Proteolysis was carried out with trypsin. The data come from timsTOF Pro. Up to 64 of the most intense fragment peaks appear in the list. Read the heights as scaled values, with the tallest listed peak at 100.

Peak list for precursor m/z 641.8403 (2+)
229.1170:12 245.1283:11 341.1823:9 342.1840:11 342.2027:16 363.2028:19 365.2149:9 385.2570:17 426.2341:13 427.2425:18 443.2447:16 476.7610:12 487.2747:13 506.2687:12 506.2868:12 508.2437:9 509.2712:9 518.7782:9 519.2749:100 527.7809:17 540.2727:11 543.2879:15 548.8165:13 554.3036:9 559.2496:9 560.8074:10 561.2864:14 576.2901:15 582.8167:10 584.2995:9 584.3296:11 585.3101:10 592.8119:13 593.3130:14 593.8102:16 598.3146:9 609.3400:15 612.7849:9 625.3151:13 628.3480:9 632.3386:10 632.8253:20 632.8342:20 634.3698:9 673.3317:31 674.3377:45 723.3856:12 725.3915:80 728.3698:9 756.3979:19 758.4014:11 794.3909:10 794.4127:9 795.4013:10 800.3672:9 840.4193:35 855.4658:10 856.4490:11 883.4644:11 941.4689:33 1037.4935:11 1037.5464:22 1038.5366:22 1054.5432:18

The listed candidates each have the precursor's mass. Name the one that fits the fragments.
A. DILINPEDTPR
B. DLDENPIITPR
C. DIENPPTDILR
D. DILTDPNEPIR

The answer is D, DILTDPNEPIR. Ion matches (b and y): 6 for A, 4 for B, 4 for C and 12 for D.

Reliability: secure, 99%
Fragment assignments: 229.1170 is b2 | 342.2027 is b3 | 363.2028 is y6++ | 385.2570 is y3 | 443.2447 is b4 | 518.7782 is y9-H2O++ | 519.2749 is y9-NH3++ | 527.7809 is y9++ | 540.2727 is b5-H2O | 584.3296 is y10++ | 628.3480 is y5 | 632.8342 is p-H2O++ | 725.3915 is y6 | 840.4193 is y7 | 941.4689 is y8 | 1037.5464 is y9-NH3 | 1054.5432 is y9